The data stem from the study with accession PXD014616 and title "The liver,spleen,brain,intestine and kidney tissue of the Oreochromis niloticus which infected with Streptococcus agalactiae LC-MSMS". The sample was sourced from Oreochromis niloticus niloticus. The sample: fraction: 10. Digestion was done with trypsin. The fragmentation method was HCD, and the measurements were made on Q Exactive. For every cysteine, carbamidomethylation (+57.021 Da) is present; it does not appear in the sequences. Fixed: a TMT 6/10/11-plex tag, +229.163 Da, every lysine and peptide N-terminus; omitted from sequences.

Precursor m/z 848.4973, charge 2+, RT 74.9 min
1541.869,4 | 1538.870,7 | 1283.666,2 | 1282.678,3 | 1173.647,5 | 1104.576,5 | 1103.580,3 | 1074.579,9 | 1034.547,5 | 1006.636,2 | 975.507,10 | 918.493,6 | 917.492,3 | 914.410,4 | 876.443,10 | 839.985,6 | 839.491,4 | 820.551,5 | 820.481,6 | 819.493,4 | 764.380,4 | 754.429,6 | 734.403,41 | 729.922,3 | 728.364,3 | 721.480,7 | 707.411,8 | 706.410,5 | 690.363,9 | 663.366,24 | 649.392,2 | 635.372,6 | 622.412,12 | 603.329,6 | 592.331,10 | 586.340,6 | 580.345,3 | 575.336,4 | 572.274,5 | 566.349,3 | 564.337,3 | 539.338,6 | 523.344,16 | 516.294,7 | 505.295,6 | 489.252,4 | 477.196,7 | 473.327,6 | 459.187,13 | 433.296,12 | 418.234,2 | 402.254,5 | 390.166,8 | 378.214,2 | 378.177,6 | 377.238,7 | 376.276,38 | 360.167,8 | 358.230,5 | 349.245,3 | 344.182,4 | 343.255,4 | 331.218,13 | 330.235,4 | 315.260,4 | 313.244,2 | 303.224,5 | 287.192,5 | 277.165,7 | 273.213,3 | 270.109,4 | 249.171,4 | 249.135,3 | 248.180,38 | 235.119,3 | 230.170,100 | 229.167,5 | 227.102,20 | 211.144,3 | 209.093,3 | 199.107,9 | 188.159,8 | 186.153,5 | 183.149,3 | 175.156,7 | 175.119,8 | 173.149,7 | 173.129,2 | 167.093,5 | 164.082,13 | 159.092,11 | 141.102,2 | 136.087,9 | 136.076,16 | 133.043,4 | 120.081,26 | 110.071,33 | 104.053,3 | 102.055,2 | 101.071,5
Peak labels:
y1: 376.276
y2: 523.344
y3: 622.412
y4: 721.480
y5: 820.551
y6: 1006.636
b1: 331.218
b2: 402.254
b3: 516.294
b4: 603.329
b5: 690.363
b6: 876.443
b7: 975.507
b8: 1074.579
b9: 1173.647
a1: 303.224
a4: 575.336
p-H2O²⁺: 839.491
p-NH3²⁺: 839.985
immonium F: 120.081
immonium W: 159.092
tag ion: 230.170
Ranking:
- TANSSWVVVFK | very strong
Formula: C74[13C]8H128N16[15N]2O20
Precursor error: +2.3 ppm
Matched intensity: 37%
Bond coverage: 10 of 10
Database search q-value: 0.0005
Protein match: Phosphatidylinositol-binding clathrin assembly protein (si:ch211-200p22.4, A0A669EYX0)
Position in protein: 67-77
Measured neutral mass: 1694.980 Da
Order not shown by the fragments: none